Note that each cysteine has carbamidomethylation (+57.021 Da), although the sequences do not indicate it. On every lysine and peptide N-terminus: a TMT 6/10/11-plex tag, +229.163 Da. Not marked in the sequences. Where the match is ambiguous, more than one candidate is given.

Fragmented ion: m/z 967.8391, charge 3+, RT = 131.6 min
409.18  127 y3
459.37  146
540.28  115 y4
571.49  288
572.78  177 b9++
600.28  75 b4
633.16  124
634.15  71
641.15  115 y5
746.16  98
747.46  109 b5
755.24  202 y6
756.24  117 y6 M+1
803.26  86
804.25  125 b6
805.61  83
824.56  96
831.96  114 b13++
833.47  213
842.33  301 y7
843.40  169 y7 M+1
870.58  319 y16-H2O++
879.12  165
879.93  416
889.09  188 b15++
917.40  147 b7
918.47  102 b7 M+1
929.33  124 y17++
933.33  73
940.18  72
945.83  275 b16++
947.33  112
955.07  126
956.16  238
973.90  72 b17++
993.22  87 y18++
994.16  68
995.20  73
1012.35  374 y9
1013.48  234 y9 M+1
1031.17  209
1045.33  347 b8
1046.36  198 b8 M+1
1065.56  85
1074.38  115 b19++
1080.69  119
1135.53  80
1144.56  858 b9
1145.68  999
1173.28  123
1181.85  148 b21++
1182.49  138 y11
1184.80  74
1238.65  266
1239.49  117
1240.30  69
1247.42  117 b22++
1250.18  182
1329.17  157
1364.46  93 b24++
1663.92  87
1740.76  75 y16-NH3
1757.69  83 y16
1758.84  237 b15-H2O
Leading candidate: SLGLFGIQVPEEYGGLGLSNTMYAR
Match confidence: 0.99
Other contenders: n/a
Mods: only the fixed ones
Elemental formula: C128[13C]4H206N31[15N]O39S
Calculated mass: 2900.4945 Da
Error: +0.3 ppm
Explained intensity: 54%
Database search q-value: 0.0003
Source protein: Complex I assembly factor ACAD9, mitochondrial (Acad9, Q8JZN5)
Location: 107-131
Taxon: Mus musculus
Observed mass: 2900.495 Da

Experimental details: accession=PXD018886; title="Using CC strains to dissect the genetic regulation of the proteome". The specimen is from Mus musculus. Experimental condition: material: liver; strain: Collaborative Cross inbred strains (mixed); mixed: 10 Collaborative Cross mice of both sexes plus pooled reference channel. The protein sample was treated with trypsin for digestion. Instrument and fragmentation method: Orbitrap Fusion Lumos, CID. Low-resolution MS/MS; allow 0.5 m/z on fragment masses.